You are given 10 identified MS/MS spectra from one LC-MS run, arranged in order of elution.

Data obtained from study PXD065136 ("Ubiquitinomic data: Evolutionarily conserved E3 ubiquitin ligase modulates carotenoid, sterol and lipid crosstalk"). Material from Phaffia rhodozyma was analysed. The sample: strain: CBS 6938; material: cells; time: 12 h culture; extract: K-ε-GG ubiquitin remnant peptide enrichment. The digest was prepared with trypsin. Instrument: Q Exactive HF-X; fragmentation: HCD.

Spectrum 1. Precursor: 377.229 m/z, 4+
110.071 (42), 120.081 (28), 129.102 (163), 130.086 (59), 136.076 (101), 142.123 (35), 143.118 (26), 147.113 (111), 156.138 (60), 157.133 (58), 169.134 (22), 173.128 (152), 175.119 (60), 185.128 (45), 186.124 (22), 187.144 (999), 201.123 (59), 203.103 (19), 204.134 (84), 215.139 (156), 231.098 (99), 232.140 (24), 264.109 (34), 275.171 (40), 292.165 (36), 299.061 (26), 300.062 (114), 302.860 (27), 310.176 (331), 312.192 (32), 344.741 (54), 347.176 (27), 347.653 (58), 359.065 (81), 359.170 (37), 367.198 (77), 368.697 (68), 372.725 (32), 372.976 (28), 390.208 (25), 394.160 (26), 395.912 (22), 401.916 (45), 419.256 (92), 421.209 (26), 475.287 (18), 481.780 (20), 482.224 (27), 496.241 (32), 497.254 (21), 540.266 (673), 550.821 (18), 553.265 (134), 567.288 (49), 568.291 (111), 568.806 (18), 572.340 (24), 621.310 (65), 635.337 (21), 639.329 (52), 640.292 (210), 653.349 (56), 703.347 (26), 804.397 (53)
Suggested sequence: RPTRPTKPPSLAGK 90%
Peak assignments:
| m/z | ion |
|---|---|
| 129.102 | y1-H2O |
| 130.086 | y1-NH3 |
| 147.113 | y1 |
| 186.124 | y2-H2O |
| 204.134 | y2 |
| 275.171 | y3 |
| 312.192 | b8³⁺ |
| 372.725 | precursor-H2O⁴⁺ |
| 372.976 | precursor-H2O⁴⁺ iso1 |
| 419.256 | b7²⁺ |
| 475.287 | y5 |
| 550.821 | b10-H2O²⁺ |
| 572.340 | y6 |
Probable second peptide in the scan: LSADYGK [z=2] - b2 201.123, y3 367.198, y4 482.224, y5 553.265, y6 640.292

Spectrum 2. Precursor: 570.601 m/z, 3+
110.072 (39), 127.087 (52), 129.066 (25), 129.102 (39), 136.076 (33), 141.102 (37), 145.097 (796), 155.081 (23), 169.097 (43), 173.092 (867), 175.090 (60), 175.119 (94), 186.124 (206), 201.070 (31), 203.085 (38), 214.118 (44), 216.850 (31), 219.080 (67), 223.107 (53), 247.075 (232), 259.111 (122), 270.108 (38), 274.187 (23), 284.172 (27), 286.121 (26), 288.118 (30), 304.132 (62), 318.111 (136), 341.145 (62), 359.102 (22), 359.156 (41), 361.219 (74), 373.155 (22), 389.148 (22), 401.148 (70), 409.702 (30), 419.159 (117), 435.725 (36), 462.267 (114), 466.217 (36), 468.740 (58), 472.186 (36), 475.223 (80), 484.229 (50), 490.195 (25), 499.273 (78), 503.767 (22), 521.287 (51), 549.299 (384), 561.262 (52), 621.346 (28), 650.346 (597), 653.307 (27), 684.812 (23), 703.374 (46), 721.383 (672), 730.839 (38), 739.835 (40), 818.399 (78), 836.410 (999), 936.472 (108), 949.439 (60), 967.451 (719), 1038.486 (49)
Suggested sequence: NVQC(cam)SANPSMSHLHK 90%
Peak assignments:
| m/z | ion |
|---|---|
| 110.072 | imm H |
| 129.102 | y1-H2O |
| 186.124 | a2 |
| 214.118 | b2 |
| 284.172 | y2 |
| 468.740 | y8²⁺ |
| 621.346 | y5 |
| 684.812 | y12²⁺ |
| 739.835 | y13-H2O²⁺ |
| 936.472 | y8 |
Probable second peptide in the scan: TAMDATSTSVR [z=2] - b2 173.092, y1 175.119, y2 274.187, b3 304.132, y3 361.219, b4 419.159, y4 462.267, b5 490.195, y5 549.299, y6 650.346, y7 721.383, y8 836.410, y9 967.451, y10 1038.486

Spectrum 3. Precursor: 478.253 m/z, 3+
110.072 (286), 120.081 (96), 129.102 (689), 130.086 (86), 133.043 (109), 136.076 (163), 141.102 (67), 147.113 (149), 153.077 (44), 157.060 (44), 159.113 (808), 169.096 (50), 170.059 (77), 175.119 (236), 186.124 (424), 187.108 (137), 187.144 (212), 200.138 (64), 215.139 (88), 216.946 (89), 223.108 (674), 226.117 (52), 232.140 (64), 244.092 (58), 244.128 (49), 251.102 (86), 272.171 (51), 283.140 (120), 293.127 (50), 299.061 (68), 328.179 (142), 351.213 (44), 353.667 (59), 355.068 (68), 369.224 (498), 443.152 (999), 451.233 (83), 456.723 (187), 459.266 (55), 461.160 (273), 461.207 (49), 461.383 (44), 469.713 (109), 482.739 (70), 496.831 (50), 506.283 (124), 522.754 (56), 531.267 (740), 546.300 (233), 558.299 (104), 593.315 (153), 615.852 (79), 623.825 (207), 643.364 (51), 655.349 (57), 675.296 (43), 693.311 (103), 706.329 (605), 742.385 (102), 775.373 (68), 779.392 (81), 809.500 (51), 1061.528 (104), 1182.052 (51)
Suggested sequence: SVGKPGQWSHPPR 99%
Peak assignments:
| m/z | ion |
|---|---|
| 110.072 | imm H |
| 159.113 | a2 |
| 169.096 | b2-H2O |
| 175.119 | y1 |
| 187.108 | b2 |
| 226.117 | b3-H2O |
| 244.128 | b3 |
| 272.171 | y2 |
| 283.140 | PGQ internal |
| 351.213 | y3-H2O |
| 369.224 | y3 |
| 482.739 | y8²⁺ |
| 506.283 | y4 |
| 522.754 | y9-NH3²⁺ |
| 531.267 | y9²⁺ |
| 593.315 | y5 |
| 623.825 | y11²⁺ |
| 693.311 | PGQWSH internal |
| 779.392 | y6 |
| 1061.528 | y9 |

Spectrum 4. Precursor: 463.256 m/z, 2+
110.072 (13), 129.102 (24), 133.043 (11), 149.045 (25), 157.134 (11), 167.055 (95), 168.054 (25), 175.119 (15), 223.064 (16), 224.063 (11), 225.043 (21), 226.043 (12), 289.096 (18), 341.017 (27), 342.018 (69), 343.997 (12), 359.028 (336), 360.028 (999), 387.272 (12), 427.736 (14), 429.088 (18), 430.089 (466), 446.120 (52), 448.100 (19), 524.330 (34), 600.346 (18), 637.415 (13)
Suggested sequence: AGC(cam)IHLVR 90%
Peak assignments:
| m/z | ion |
|---|---|
| 110.072 | imm H |
| 133.043 | imm C(cam) |
| 175.119 | y1 |
| 289.096 | b3 |
| 387.272 | y3 |
| 427.736 | y7²⁺ |
| 524.330 | y4 |
| 637.415 | y5 |

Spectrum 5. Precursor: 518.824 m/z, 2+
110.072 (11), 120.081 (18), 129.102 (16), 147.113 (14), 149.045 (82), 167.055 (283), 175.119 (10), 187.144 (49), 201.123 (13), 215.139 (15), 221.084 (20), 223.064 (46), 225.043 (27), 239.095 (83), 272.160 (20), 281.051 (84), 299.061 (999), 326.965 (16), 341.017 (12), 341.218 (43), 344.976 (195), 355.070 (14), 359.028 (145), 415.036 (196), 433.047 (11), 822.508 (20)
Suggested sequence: TLTIAPVPPK 90%
Peak assignments:
| m/z | ion |
|---|---|
| 129.102 | y1-H2O |
| 147.113 | y1 |
| 187.144 | a2 |
| 215.139 | b2 |
| 341.218 | y3 |
| 822.508 | y8 |

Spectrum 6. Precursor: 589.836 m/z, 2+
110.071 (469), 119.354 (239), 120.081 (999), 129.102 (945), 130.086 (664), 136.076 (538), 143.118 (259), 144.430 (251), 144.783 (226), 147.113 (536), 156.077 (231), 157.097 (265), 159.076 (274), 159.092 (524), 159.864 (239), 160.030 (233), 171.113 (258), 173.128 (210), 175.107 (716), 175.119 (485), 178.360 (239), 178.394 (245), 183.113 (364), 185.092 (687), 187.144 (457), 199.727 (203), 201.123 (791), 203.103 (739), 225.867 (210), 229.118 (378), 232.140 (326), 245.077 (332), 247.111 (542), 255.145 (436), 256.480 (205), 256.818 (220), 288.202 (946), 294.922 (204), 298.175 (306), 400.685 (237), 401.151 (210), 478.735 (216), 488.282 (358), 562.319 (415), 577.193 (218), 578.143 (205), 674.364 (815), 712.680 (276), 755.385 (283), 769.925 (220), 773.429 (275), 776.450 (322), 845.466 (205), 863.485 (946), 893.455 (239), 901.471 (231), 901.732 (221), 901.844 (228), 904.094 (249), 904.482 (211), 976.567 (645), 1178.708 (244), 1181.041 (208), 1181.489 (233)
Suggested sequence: TTLSTLSNTLK 99%
Peak assignments:
| m/z | ion |
|---|---|
| 129.102 | y1-H2O |
| 130.086 | y1-NH3 |
| 147.113 | y1 |
| 175.107 | a2 |
| 185.092 | b2-H2O |
| 203.103 | b2 |
| 298.175 | b3-H2O |
| 562.319 | y5 |
| 776.450 | y7 |
| 845.466 | y8-H2O |
| 863.485 | y8 |
| 901.471 | b9-H2O |
| 976.567 | y9 |

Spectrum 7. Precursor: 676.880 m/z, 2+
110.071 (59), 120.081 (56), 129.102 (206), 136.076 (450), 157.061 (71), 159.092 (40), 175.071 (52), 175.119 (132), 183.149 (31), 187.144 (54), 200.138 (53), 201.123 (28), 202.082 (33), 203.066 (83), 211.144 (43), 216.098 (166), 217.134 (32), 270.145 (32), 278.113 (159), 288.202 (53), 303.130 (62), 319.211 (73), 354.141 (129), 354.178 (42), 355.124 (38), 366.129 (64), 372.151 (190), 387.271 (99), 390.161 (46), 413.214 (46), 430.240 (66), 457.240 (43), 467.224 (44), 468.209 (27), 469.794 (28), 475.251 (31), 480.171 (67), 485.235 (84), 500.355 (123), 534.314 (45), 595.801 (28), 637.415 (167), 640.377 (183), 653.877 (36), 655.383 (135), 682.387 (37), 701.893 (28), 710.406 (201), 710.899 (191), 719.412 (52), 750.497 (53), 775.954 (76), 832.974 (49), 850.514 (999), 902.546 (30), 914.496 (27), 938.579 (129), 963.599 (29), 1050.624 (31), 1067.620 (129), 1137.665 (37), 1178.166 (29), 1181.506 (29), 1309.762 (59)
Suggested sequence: TNSSIPIPIPASR 99%
Peak assignments:
| m/z | ion |
|---|---|
| 175.119 | y1 |
| 216.098 | b2 |
| 303.130 | b3 |
| 372.151 | b4-H2O |
| 390.161 | b4 |
| 413.214 | y4-NH3 |
| 430.240 | y4 |
| 485.235 | b5-H2O |
| 640.377 | y6 |
| 850.514 | y8 |
| 963.599 | y9 |
| 1050.624 | y10 |
| 1137.665 | y11 |

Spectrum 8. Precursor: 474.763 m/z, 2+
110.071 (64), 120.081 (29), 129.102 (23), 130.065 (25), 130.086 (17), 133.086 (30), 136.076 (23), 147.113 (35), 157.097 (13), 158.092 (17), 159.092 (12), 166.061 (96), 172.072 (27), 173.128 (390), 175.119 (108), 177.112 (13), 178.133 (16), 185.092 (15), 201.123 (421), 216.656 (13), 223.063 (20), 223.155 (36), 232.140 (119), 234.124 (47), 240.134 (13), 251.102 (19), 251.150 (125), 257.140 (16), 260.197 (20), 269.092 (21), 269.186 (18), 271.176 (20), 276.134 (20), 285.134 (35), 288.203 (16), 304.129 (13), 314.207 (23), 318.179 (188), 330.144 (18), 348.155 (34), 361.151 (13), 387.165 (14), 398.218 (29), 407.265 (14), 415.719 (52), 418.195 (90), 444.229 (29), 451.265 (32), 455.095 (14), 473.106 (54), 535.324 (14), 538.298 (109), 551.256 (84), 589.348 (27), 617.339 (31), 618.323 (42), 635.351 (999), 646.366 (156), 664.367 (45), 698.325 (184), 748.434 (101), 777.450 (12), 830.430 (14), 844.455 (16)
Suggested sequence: NGLEQFLK 90%
Peak assignments:
| m/z | ion |
|---|---|
| 120.081 | imm F |
| 129.102 | y1-H2O |
| 130.086 | y1-NH3 |
| 147.113 | y1 |
| 172.072 | b2 |
| 260.197 | y2 |
| 407.265 | y3 |
| 535.324 | y4 |
| 664.367 | y5 |
| 777.450 | y6 |
Probable second peptide in the scan: SLIPSYIR [z=2] - y1 175.119, b2 201.123, y2 288.203, b3 314.207, y3 451.265, y4 538.298, y5 635.351, y6 748.434

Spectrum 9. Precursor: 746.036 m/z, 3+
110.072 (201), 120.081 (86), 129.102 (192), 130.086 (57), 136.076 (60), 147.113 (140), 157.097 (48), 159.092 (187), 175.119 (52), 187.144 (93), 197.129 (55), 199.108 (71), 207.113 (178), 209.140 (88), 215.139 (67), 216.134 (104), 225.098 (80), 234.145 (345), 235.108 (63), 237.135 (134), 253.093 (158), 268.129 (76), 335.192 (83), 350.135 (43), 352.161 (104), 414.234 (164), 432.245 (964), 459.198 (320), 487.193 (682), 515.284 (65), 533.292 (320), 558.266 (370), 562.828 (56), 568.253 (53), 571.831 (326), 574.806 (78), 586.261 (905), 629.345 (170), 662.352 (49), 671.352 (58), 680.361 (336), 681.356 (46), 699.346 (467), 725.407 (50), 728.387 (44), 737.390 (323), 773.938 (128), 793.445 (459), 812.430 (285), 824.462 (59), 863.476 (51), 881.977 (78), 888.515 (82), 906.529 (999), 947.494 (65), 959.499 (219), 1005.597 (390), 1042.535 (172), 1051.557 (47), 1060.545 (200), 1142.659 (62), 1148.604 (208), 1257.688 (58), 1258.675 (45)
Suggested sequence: LTASDPSETWPSTGEIK(gg)FR 90%
Peak assignments:
| m/z | ion |
|---|---|
| 120.081 | imm F |
| 159.092 | imm W |
| 175.119 | y1 |
| 187.144 | a2 |
| 197.129 | b2-H2O |
| 215.139 | b2 |
| 432.245 | y6²⁺ |
| 574.806 | y9²⁺ |
| 863.476 | y6 |
| 947.494 | y7-NH3 |
| 1051.557 | y8 |
| 1148.604 | y9 |
Probable second peptide in the scan: SFDHVILFTPTSK [z=2] - y1 147.113, y2 234.145, b2 235.108, y3 335.192, b3 350.135, b4 487.193, y5 533.292, b5 586.261, y6 680.361, b6 699.346, y7 793.445, b7 812.430, y8 906.529, b8 959.499, y9 1005.597, b9 1060.545, y10 1142.659, y11 1257.688

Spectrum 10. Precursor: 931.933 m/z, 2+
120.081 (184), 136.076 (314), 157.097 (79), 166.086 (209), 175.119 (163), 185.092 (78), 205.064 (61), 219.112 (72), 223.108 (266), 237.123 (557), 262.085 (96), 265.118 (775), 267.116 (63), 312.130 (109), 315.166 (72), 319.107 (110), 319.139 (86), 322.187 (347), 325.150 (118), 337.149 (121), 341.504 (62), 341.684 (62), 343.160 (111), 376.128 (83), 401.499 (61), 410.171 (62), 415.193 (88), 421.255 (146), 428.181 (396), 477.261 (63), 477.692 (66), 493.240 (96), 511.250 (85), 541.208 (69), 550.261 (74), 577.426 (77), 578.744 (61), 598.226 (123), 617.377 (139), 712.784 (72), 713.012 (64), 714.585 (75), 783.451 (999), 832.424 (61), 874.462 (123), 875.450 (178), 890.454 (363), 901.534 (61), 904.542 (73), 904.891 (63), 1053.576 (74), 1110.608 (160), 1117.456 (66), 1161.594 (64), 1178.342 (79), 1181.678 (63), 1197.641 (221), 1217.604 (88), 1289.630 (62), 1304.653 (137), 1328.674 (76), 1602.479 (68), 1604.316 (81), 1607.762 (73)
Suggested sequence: TYYMSGGNVP(ox)C(cam)PVVFR 95%
Peak assignments:
| m/z | ion |
|---|---|
| 120.081 | imm F |
| 136.076 | imm Y |
| 175.119 | y1 |
| 237.123 | a2 |
| 265.118 | b2 |
| 322.187 | y2 |
| 410.171 | b3-H2O |
| 421.255 | y3 |
| 428.181 | b3 |
| 541.208 | b4-H2O |
| 617.377 | y5 |
| 890.454 | y7 |
| 1217.604 | y11 |